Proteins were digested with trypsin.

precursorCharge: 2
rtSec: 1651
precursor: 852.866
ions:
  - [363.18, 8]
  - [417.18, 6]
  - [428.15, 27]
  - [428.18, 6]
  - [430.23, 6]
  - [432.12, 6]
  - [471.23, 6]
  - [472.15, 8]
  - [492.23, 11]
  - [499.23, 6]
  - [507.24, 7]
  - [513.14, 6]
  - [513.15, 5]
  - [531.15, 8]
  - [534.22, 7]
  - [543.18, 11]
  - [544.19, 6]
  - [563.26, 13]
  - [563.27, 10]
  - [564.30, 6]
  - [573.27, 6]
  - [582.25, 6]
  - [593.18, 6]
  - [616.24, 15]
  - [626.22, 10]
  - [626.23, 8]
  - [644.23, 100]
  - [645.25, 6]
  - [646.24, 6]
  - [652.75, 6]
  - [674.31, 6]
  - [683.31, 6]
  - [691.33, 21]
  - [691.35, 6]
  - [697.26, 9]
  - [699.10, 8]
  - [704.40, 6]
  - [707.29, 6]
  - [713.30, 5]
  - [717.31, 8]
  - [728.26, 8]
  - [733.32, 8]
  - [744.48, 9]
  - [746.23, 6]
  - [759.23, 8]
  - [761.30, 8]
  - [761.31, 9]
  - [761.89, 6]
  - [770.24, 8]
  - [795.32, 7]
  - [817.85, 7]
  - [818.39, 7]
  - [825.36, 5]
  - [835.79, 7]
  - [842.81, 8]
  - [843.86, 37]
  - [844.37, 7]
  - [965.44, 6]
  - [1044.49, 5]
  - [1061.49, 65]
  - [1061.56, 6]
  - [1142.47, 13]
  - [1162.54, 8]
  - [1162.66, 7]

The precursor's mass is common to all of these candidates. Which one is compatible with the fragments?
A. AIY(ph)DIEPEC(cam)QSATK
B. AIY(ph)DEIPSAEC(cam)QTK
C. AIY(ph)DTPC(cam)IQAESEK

C, AIY(ph)DTPC(cam)IQAESEK.

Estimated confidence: 99%
Annotation: 363.18 y3 | 428.15 b3 | 472.15 internal IY(ph)D | 492.23 y4 | 543.18 b4 | 563.26 y5 | 573.27 y10-NH3 2+ | 616.24 a5 | 626.22 b5-H2O | 644.23 b5 | 691.33 y6 | 843.86 parent-H2O 2+ | 1061.49 y9 | 1142.47 b9 | 1162.54 y10